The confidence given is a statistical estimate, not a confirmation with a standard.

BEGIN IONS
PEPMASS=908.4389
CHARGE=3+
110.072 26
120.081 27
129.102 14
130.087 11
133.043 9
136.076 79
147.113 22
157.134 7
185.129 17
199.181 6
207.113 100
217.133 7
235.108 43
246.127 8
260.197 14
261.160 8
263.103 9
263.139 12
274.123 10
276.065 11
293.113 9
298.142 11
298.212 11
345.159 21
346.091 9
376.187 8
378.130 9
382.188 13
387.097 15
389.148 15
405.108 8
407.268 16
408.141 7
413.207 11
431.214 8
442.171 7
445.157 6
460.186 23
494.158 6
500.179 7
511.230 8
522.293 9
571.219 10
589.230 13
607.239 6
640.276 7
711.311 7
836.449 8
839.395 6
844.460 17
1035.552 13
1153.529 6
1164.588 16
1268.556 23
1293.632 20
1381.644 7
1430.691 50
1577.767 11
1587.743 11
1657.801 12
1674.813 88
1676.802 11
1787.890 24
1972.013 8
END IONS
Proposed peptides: {"AYEDC[+57.0215]LAIIPFHEEAQNSLDFLK": "99%"}
Modifications: carbamidomethylation on C5; Theoretical neutral mass: 2722.2949 Da; Error: +0.0 ppm; Share of listed intensity explained: 80%; Precursor neutral mass: 2722.295 Da
Fragment matches:
110.072,immonium H
120.081,immonium F
129.102,y1-H2O
130.087,y1-NH3
133.043,immonium C(cam)
136.076,immonium Y
147.113,y1
157.134,int LA-CO
185.129,int LA
207.113,a2
235.108,b2
246.127,int C[+57.0215]L-CO
260.197,y2
261.160,int FL
263.103,int DF
274.123,int C[+57.0215]L
276.065,int DC[+57.0215]
293.113,int YE
298.212,int LAI
345.159,int C[+57.0215]LA
376.187,int LDF
382.188,int PFH
387.097,int EDC[+57.0215]-H2O
389.148,int DC[+57.0215]L
405.108,int EDC[+57.0215]
407.268,y3
408.141,int YED
460.186,int DC[+57.0215]LA
511.230,int PFHE
522.293,y4
640.276,int PFHEE
711.311,int PFHEEA
836.449,y7
1035.552,y9
1164.588,y10
1293.632,b11
1430.691,b12
1577.767,y13
1657.801,y14-NH3
1674.813,y14
1787.890,y15
1972.013,y17

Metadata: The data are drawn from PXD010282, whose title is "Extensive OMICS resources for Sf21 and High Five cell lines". The study covers Spodoptera frugiperda and Trichoplusia ni. Recorded for this sample: strain: Sf21; material: cells; extract: tryptic peptides, high pH reversed-phase prefractionated; method: MaxQuant Andromeda peak list, HCD FTMS. enzyme=trypsin. The software merged each recognised isotope cluster into one peak at charge 1.